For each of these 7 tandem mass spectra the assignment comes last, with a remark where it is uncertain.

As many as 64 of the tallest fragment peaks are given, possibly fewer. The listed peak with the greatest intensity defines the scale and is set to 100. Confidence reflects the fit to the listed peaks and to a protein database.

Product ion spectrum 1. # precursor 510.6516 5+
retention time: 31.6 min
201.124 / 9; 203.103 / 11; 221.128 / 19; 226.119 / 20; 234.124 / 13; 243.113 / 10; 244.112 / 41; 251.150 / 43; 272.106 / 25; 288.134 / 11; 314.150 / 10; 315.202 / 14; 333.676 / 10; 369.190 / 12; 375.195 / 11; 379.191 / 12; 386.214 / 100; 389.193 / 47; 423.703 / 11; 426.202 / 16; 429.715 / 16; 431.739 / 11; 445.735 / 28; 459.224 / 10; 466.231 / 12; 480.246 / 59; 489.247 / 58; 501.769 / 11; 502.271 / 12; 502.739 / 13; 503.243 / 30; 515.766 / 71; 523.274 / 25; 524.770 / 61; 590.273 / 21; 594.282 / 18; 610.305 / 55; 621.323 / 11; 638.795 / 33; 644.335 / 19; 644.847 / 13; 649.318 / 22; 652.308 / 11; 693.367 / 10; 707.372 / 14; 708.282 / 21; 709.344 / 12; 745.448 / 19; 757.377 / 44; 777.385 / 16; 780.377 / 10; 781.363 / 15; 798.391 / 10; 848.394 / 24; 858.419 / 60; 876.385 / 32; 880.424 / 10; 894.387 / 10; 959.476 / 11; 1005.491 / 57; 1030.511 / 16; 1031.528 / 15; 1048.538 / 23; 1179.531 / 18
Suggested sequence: no reliable match

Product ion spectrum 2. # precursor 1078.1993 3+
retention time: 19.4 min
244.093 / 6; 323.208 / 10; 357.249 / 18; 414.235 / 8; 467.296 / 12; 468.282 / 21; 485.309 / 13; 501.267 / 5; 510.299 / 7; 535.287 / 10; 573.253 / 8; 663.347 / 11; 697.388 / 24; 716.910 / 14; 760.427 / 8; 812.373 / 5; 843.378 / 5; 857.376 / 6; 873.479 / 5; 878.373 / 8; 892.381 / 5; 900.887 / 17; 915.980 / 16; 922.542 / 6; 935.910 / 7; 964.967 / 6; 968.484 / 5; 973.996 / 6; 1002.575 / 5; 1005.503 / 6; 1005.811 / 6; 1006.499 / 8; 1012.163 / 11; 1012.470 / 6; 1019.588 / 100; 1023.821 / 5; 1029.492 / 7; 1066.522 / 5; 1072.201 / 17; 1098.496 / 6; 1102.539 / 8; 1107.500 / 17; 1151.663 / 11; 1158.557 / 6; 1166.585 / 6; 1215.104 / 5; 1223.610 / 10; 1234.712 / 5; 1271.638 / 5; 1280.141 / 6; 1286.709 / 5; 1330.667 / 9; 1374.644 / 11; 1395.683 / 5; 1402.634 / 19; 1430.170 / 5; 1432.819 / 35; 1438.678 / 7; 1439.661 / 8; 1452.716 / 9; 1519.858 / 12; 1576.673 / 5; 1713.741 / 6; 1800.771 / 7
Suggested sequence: SLENETLNKEEDC(+71.04)HSPTSKPPKPDQPLK
Conf.: 0.90
Precursor mass error: +1.3 ppm
Protein's organism: Homo sapiens
Annotation: 244.093 is internal EN, 323.208 is internal KPP, 357.249 is y3+, 414.235 is internal PTSK, 467.296 is y4-H2O+, 468.282 is y4-NH3+, 485.309 is y4+, 510.299 is y9++, 535.287 is internal PPKPD, 573.253 is b5+, 663.347 is internal PPKPDQ, 697.388 is y6+, 716.910 is y13++, 760.427 is y14++, 857.376 is b14++, 892.381 is b15-NH3++, 900.887 is b15++, 915.980 is y16++, 922.542 is y8+, 968.484 is y25+++, 1002.575 is y9-NH3+, 1019.588 is y9+, 1029.492 is y18-NH3++, 1072.201 is precursor-H2O+++, 1098.496 is b19-H2O++, 1102.539 is y19++, 1107.500 is b19++, 1158.557 is b10+, 1166.585 is y20++, 1215.104 is y21-NH3++, 1223.610 is y21++, 1234.712 is y11+, 1271.638 is y22-NH3++, 1280.141 is y22++, 1330.667 is y23++, 1374.644 is b24++, 1402.634 is b12+, 1430.170 is b25-NH3++, 1432.819 is y13+, 1438.678 is b25++, 1519.858 is y14+, 1576.673 is b13+, 1713.741 is b14+, 1800.771 is b15+

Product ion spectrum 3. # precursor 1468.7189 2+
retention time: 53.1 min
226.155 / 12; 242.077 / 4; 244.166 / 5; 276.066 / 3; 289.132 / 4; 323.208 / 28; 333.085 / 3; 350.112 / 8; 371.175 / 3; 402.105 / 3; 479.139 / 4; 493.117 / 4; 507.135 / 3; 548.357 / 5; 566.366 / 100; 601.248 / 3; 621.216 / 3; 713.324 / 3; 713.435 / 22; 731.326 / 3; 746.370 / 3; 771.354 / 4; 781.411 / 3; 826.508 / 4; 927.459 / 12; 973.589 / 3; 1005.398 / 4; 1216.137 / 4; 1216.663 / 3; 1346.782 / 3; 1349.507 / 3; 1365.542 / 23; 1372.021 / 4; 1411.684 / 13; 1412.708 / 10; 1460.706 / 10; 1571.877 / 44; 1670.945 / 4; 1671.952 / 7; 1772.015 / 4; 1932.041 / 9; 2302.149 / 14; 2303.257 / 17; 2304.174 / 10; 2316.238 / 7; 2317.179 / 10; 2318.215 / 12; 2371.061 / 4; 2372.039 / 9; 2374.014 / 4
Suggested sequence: DC(+57.02)GC(+57.02)KPC(+71.04)IC(+57.02)TVPEVSSVFIFPPKPK
Conf.: 0.70
Annotation: 226.155 is y2-H2O+, 244.166 is y2+, 276.066 is b2+, 289.132 is internal C(+57.02)K, 323.208 is internal PPK, 333.085 is b3+, 493.117 is b4+, 566.366 is y5+, 621.216 is b5+, 713.435 is y6+, 826.508 is y7+, 973.589 is y8+, 1005.398 is b8+, 1365.542 is b11+, 1571.877 is y14+, 1670.945 is y15+, 1671.952 is y15+ M+1, 1772.015 is y16+, 1932.041 is y17+, 2316.238 is y20+, 2371.061 is b20+

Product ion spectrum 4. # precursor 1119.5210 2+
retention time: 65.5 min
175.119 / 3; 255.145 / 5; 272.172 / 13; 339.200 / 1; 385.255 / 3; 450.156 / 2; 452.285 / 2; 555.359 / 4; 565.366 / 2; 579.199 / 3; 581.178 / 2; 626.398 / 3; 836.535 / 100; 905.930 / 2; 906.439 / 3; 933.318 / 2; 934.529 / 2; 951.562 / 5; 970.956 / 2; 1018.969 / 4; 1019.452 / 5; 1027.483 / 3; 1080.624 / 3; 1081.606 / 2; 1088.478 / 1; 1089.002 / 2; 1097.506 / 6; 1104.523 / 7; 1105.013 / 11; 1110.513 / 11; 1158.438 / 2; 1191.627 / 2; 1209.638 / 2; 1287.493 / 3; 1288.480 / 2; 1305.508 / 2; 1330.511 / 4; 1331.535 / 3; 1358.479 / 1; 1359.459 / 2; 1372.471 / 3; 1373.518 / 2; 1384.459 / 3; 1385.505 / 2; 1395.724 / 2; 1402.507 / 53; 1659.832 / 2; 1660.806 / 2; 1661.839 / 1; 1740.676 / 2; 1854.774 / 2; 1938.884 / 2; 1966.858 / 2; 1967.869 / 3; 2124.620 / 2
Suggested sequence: SPNEEYTWEEDPLAGIIPR + a sodium ion in place of a proton (+21.982 Da) (site open)
Conf.: 0.90
Protein's organism: Homo sapiens
Annotation: 175.119 is y1+, 255.145 is y2-NH3+, 272.172 is y2+, 339.200 is internal PLAG, 385.255 is y3+, 450.156 is b4+, 452.285 is internal PLAGI, 555.359 is y5+, 565.366 is internal PLAGII, 579.199 is b5+, 626.398 is y6+, 836.535 is y8+, 934.529 is y9-NH3+, 951.562 is y9+, 1018.969 is y17-NH3++, 1027.483 is y17++, 1080.624 is y10+, 1110.513 is precursor-H2O++, 1158.438 is b9+, 1191.627 is y11-H2O+, 1209.638 is y11+, 1287.493 is b10+, 1395.724 is y12+, 1402.507 is b11+, 1659.832 is y14+, 1740.676 is b15+, 1966.858 is b17+, 1967.869 is b17+ M+1

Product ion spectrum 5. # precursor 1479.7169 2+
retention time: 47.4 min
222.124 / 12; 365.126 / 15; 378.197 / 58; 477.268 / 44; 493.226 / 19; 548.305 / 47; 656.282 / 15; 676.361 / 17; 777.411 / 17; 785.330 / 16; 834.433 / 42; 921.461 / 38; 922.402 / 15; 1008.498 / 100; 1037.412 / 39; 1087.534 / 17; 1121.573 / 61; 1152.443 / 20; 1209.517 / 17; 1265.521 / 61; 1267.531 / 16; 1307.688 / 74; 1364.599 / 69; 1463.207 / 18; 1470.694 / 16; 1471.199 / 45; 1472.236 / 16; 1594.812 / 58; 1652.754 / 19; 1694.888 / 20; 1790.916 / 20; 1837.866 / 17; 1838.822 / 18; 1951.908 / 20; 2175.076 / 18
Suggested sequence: (+57.02)-FC(+57.02)KYEHDDIVSTVSVLSSGTQAVSGSK
Conf.: 0.85
Precursor mass error: +3.9 ppm
Protein's organism: Homo sapiens
Annotation: 365.126 is b2+, 378.197 is y4+, 477.268 is y5+, 493.226 is b3+, 548.305 is y6+, 656.282 is b4+, 676.361 is y7+, 777.411 is y8+, 785.330 is b5+, 834.433 is y9+, 921.461 is y10+, 922.402 is b6+, 1008.498 is y11+, 1037.412 is b7+, 1087.534 is y22++, 1121.573 is y12+, 1152.443 is b8+, 1265.521 is b9+, 1307.688 is y14+, 1364.599 is b10+, 1470.694 is precursor-H2O++, 1471.199 is precursor-NH3++, 1594.812 is y17+, 1837.866 is b15+

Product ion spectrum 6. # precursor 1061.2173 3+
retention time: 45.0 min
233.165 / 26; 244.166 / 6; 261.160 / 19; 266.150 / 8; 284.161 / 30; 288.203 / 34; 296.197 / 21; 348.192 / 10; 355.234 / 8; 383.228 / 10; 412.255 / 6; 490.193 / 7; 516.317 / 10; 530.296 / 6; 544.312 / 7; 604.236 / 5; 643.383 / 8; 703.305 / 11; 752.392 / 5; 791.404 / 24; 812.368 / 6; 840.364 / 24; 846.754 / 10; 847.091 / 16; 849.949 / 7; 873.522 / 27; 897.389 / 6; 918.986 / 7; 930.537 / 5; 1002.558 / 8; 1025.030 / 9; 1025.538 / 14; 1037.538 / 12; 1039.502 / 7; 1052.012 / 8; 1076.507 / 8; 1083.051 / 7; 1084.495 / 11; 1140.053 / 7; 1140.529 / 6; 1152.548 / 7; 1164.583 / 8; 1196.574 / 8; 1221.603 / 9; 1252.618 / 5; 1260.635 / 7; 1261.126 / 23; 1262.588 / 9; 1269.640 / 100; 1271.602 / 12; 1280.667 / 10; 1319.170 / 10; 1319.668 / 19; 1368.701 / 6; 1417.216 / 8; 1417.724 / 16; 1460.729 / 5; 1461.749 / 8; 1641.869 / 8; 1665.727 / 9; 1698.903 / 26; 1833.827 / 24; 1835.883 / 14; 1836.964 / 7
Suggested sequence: FLSPVVPNYDNVHPNYHK(+58.01)EPFLQQLK
Conf.: 0.30
Annotation: 233.165 is a2+, 261.160 is b2+, 266.150 is internal SPV-H2O, 284.161 is internal SPV, 296.197 is internal PVV, 348.192 is b3+, 383.228 is internal SPVV, 490.193 is internal PNYD, 516.317 is y4+, 544.312 is b5+, 604.236 is internal PNYDN, 643.383 is b6+, 703.305 is internal PNYDNV, 873.522 is y7+, 918.986 is y14++, 1002.558 is y8+, 1025.538 is y16++, 1083.051 is y17++, 1164.583 is y18++, 1221.603 is y19++, 1261.126 is y20-H2O++, 1319.668 is y21++, 1417.724 is y23++, 1461.749 is b24++, 1836.964 is y14+

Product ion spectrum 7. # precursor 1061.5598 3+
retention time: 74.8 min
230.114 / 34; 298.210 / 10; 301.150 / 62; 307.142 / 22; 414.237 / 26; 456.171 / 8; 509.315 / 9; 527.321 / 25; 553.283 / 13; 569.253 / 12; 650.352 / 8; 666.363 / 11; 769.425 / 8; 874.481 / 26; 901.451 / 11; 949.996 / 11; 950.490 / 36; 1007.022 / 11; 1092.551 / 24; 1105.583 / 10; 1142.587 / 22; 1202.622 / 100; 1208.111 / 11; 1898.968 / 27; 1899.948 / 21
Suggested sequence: TQAILLEMVGDLPDADIK(+57.02)PPENVLFVC(+57.02)K
Conf.: 0.20
Other possibilities: TQAILLEMVGDLPDAD(+57.02)IKPPENVLFVC(+57.02)K (0.10); TQAILLEMVGDLPD(+57.02)ADIKPPENVLFVC(+57.02)K (0.10)
The site of the modification is ambiguous.
Annotation (best match): 230.114 is b2+, 298.210 is internal AIL, 301.150 is b3+, 307.142 is y2+, 414.237 is b4+, 509.315 is b5-H2O+, 527.321 is b5+, 553.283 is y4+, 650.352 is internal PPENVL, 666.363 is y5+, 901.451 is y15++, 949.996 is y16++, 1092.551 is y19++, 1105.583 is y9+, 1202.622 is y10+, 1898.968 is y16+

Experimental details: organism=Homo sapiens. The study asks how SIRT6 and the anaphase-promoting complex (APC/C) regulate each other during mitosis. HEK293T cells stably expressing FLAG-tagged SIRT6 or an empty vector were arrested in mitosis with paclitaxel, and anti-FLAG immunoprecipitates were analysed by affinity purification mass spectrometry to find SIRT6 interaction partners. Sample details: strain: HEK293T; material: cells; treatment: paclitaxel (mitotic arrest); time: mitosis; medium: DMEM with 10% fetal bovine serum; extract: anti-FLAG immunoprecipitation, in-gel digest. Digestion of the proteins employed trypsin. How were the spectra acquired? On Q Exactive HF, using HCD.